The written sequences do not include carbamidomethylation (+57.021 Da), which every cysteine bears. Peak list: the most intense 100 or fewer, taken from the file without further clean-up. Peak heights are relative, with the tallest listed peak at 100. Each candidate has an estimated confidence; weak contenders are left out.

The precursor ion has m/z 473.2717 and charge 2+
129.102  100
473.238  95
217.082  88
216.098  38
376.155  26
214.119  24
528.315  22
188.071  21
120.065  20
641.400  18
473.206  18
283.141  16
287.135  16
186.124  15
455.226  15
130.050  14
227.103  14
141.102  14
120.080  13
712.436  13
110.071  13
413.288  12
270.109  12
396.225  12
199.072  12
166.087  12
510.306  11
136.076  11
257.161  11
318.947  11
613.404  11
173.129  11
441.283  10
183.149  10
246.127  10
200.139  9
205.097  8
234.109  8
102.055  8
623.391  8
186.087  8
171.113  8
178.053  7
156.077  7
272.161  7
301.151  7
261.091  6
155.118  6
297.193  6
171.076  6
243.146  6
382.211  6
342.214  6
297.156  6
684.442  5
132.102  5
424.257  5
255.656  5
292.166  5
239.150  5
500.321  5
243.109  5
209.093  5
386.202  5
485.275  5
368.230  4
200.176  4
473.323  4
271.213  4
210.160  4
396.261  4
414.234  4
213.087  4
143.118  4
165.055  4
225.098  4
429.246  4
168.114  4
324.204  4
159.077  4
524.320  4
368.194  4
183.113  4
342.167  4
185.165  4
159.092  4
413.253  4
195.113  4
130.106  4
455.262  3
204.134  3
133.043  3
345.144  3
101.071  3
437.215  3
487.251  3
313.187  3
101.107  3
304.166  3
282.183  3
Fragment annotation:
* 120.065 = y1
* 234.109 = y2
* 342.214 = b3
* 441.283 = b4
* 528.315 = b5
* 641.400 = b6
* 712.436 = b7
* 102.055 = y1-H2O
* 216.098 = y2-H2O
* 217.082 = y2-NH3
* 287.135 = y3-H2O
* 487.251 = y5-H2O
* 210.160 = b2-H2O
* 324.204 = b3-H2O
* 424.257 = b4-NH3
* 510.306 = b5-H2O
* 255.656 = b5-H2O(2+)
* 623.391 = b6-H2O
* 101.107 = a1
* 200.176 = a2
* 413.288 = a4
* 500.321 = a5
* 613.404 = a6
* 684.442 = a7
* 272.161 = internal-SIA
* 283.141 = internal-NVS-H2O
* 301.151 = internal-NVS
* 313.187 = internal-VNV
* 386.202 = internal-SIAN
* 414.234 = internal-NVSI
Matches:
#1 KVNVSIANT | 0.99
PTMs: none
Formula: C40H72N12O14
Monoisotopic mass: 944.5291 Da
Matched intensity: 34%
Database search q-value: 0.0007
Protein match: RRM domain-containing protein (hrpr-1, Q9NLD1)
Measured neutral mass: 944.529 Da
Termini: one end was not made by the enzyme

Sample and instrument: Sampled organism(s): Caenorhabditis elegans. Sample conditions: strain: syp-4::ha(ie29); gfp::cosa-1(meIs8); genotype: HA-tagged SYP-4, GFP-tagged COSA-1; material: meiotic nuclei from germline; time: young adult (48 hours after L1); medium: peptone-enriched nematode growth medium with E. coli OP50; treatment: bait: anti-HA antibody (SYP-4::HA); extract: anti-HA immunoprecipitation, in-gel digestion. Proteolysis was carried out with chymotrypsin.